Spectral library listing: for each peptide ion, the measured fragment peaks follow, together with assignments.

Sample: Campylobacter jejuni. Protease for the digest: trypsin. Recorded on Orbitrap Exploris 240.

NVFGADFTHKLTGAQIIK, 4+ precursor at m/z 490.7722
  169.097 <0.18>
  172.246 <0.03>
  177.102 <0.16> <internal-FG-CO>
  186.124 <1.00> <a2>
  202.066 <0.05>
  203.082 <0.16>
  205.097 <0.24> <internal-FG>
  214.119 <0.17> <b2>
  219.149 <0.04>
  227.808 <0.06>
  227.824 <0.20>
  235.109 <0.03>
  239.114 <0.04> <internal-TH>
  242.150 <0.03> <internal-QI>
  242.187 <0.04> <y2-H2O>
  244.093 <0.08> <internal-GAD>
  257.128 <0.14>
  260.197 <0.12> <y2>
  266.161 <0.06> <internal-HK>
  276.137 <0.05> <internal-FGA>
  283.466 <0.03>
  327.134 <0.03>
  373.283 <0.06> <y3>
  379.244 <0.03> <internal-HKL>
  391.162 <0.04> <internal-FGAD>
  471.255 <0.06>
  478.001 <0.03>
  480.289 <0.03> <internal-THKL>
  481.907 <0.04>
  486.315 <0.05> <y9++>
  501.338 <0.05> <y4>
  514.959 <0.05> <y14+++>
  534.302 <0.06>
  540.799 <0.03>
  554.844 <0.13> <y10++>
  558.795 <0.05>
  572.377 <0.04> <y5>
  583.323 <0.04>
  605.368 <0.06> <y11++>
  605.798 <0.08>
  605.871 <0.08> <y11++ M+1>
  614.311 <0.09>
  629.398 <0.16> <y6>
  668.011 <0.03>
  669.901 <0.04> <y12-H2O++>
  670.854 <0.04>
  671.354 <0.07>
  678.904 <0.10> <y12++>
  679.343 <0.04>
  730.445 <0.22> <y7>
  736.417 <0.20> <y13++>
  757.363 <0.10>
  771.935 <0.14> <y14++>
  791.940 <0.04> <y15-NH3++>
  800.448 <0.39> <y15++>
  843.532 <0.18> <y8>
  870.449 <0.05>
  971.505 <0.05>
  971.627 <0.11> <y9>
  1100.565 <0.04>
  1108.685 <0.03> <y10>
  1191.798 <0.03>
  1341.721 <0.05>
  1835.649 <0.03>
Certainty: very high, 99%

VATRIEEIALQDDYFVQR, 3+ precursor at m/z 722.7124
  157.134 <0.49>
  159.092 <0.14>
  169.134 <0.17>
  173.129 <0.11>
  175.119 <0.22> <y1>
  180.065 <0.11>
  185.129 <0.17>
  203.083 <0.31>
  227.812 <0.40>
  227.829 <0.24>
  228.135 <0.12>
  244.165 <0.11> <a3>
  260.197 <0.25>
  303.178 <0.19> <y2>
  355.150 <0.14>
  373.160 <0.34>
  391.172 <0.18>
  402.246 <0.10> <y3>
  526.746 <0.10> <y8-H2O++>
  528.762 <0.08>
  549.315 <0.22> <y4>
  680.844 <0.10>
  712.377 <0.35> <y5>
  794.767 <0.13>
  795.430 <0.41>
  799.430 <0.78> <b7>
  824.928 <0.11>
  826.795 <0.08>
  827.126 <0.16>
  827.399 <0.28> <y6>
  832.458 <0.20>
  832.793 <1.00>
  832.886 <0.08>
  867.473 <0.11>
  880.449 <0.12>
  880.966 <0.29>
  912.519 <0.34> <b8>
  916.506 <0.13>
  930.506 <0.18>
  942.322 <0.10>
  942.430 <0.62> <y7>
  955.563 <0.24> <a9>
  981.030 <0.13>
  983.552 <0.92> <b9>
  994.539 <0.18>
  1020.986 <0.12>
  1052.480 <0.09> <y8-H2O>
  1053.472 <0.20> <y8-NH3>
  1054.461 <0.11>
  1055.070 <0.13>
  1062.553 <0.09>
  1068.561 <0.09>
  1070.492 <0.51> <y8>
  1080.573 <0.20>
  1096.636 <0.17> <b10>
  1105.094 <0.11>
  1110.088 <0.14>
  1118.590 <0.09>
  1119.097 <0.17>
  1161.638 <0.18>
  1176.130 <0.12>
  1183.583 <0.18> <y9>
  1184.620 <0.11>
  1262.588 <0.29>
Certainty: very high, 99%

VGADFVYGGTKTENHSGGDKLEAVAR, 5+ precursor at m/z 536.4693
  157.097 <0.29> <b2>
  167.055 <0.09>
  175.119 <0.06> <y1>
  187.071 <0.05> <internal-AD>
  203.081 <0.16>
  219.149 <0.13>
  227.823 <0.24>
  235.108 <0.21> <internal-DF-CO>
  235.144 <0.08>
  244.092 <0.19> <internal-EN>
  263.102 <0.21> <internal-DF>
  281.051 <0.20>
  299.062 <1.00>
  334.140 <0.11> <internal-ADF>
  344.977 <0.06>
  359.028 <0.11>
  363.166 <0.16>
  391.162 <0.13> <internal-GADF>
  415.036 <0.26>
  416.262 <0.14> <y4>
  462.235 <0.09> <a5>
  490.229 <0.06> <b5>
  503.108 <0.25>
  508.281 <0.07> <y10++>
  523.263 <0.11>
  523.513 <0.09>
  531.253 <0.06>
  545.303 <0.31> <y5>
  551.797 <0.20> <y11++>
  571.632 <0.05>
  620.324 <0.06> <y12++>
  624.320 <0.06>
  624.654 <0.10>
  636.990 <0.08>
  637.326 <0.13>
  642.992 <0.52> <y19+++>
  648.302 <0.05>
  652.779 <0.05>
  658.389 <0.16> <y6>
  677.346 <0.05> <y13++>
  677.849 <0.07> <y13++ M+1>
  691.345 <0.17>
  697.346 <0.86> <y20+++>
  697.603 <0.06>
  716.825 <0.06>
  724.700 <0.08>
  730.369 <0.29> <y21+++>
  764.864 <0.05>
  779.393 <0.08> <y22+++>
  783.888 <0.06> <y15-NH3++>
  786.485 <0.08> <y7>
  792.393 <0.17> <y15++>
  804.359 <0.07>
  817.738 <0.05> <y23+++>
  818.070 <0.09> <y23+++ M+1>
  818.733 <0.08>
  825.375 <0.05>
  856.437 <0.10> <y16++>
  955.973 <0.05>
  963.986 <0.19> <y19++>
  1015.550 <0.14> <y10>
  1045.514 <0.07> <y20++>
  1046.022 <0.10> <y20++ M+1>
  1102.582 <0.09> <y11>
Certainty: very high, 99%